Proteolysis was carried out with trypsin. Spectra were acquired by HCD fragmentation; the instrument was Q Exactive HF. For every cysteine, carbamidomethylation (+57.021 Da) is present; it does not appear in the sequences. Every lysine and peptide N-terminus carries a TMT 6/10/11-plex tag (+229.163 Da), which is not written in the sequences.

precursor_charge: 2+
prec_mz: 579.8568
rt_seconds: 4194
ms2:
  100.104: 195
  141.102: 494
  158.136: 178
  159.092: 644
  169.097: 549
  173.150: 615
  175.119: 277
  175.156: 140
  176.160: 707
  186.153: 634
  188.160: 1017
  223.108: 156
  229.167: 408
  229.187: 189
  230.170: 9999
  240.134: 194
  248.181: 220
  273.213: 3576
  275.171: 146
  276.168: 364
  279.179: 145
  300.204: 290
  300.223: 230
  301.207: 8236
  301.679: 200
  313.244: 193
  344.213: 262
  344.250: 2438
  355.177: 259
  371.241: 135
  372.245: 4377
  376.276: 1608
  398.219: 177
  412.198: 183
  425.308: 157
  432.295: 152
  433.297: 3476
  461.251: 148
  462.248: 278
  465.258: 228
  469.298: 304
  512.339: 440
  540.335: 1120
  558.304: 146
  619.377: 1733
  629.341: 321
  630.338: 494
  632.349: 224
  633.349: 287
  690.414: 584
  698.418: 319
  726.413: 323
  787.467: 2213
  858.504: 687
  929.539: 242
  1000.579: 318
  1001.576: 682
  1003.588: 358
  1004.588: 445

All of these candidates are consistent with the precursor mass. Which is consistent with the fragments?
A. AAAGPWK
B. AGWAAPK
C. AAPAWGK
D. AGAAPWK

C

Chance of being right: 0.99
Fragment assignments: y1 = 376.276 | y2 = 433.297 | y3 = 619.377 | y4 = 690.414 | y5 = 787.467 | y6 = 858.504 | b1 = 301.207 | b2 = 372.245 | b3 = 469.298 | b4 = 540.335 | b5 = 726.413 | a1 = 273.213 | a2 = 344.250 | a4 = 512.339 | a5 = 698.418 | internal-AP-CO = 141.102 | internal-AP = 169.097 | internal-APA = 240.134 | internal-PAW = 355.177 | internal-PAWG = 412.198 | imm W = 159.092 | cleaved tag = 230.170